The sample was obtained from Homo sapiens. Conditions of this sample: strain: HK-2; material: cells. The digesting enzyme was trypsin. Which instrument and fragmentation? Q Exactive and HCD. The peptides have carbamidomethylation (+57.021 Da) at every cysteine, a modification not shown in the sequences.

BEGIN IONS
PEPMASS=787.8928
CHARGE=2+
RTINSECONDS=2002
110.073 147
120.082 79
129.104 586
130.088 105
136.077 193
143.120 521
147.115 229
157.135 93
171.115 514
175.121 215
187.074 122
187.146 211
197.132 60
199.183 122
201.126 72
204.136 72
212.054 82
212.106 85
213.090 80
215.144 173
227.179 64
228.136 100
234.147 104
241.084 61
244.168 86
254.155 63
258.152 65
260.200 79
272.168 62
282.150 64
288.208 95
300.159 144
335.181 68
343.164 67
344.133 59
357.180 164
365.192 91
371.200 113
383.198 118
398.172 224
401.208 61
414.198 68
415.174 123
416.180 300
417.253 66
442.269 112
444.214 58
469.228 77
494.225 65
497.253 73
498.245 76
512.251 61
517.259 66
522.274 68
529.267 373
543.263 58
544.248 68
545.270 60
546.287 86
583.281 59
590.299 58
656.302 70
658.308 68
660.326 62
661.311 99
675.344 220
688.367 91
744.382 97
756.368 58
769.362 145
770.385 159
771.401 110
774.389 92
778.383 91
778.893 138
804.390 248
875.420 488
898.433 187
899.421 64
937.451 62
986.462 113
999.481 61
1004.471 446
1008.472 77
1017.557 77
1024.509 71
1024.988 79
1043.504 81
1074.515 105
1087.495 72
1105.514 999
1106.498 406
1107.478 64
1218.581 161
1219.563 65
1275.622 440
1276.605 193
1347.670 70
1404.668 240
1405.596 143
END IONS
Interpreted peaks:
  143.120 a2
  171.115 b2
  175.121 y1
  187.074 internal-EG
  187.146 internal-LT-CO
  197.132 internal-LT-H2O
  215.144 internal-LT
  272.168 a3
  282.150 b3-H2O
  288.208 y2
  300.159 b3
  357.180 b4
  401.208 internal-EGLT
  417.253 y3
  494.225 y8-NH3^2
  529.267 y4-NH3
  544.248 y9-H2O^2
  546.287 y4
  658.308 y5-NH3
  675.344 y5
  771.401 b8
  778.893 p-H2O^2
  804.390 y6
  875.420 y7
  986.462 y8-H2O
  1004.471 y8
  1087.495 y9-H2O
  1105.514 y9
  1218.581 y10
  1275.622 y11
  1404.668 y12
Plausible peptides:
  AVEGLTEAEEEELR 0.99
Modified residues: none; Formula: C65H107N17O28; Theoretical neutral mass: 1573.7471 Da; Precursor error: +15.2 ppm; Backbone bonds with an ion: 12 of 13; Protein match: Tumor protein D54 (TPD52L2, O43399); Species: Homo sapiens; Neutral mass: 1573.771 Da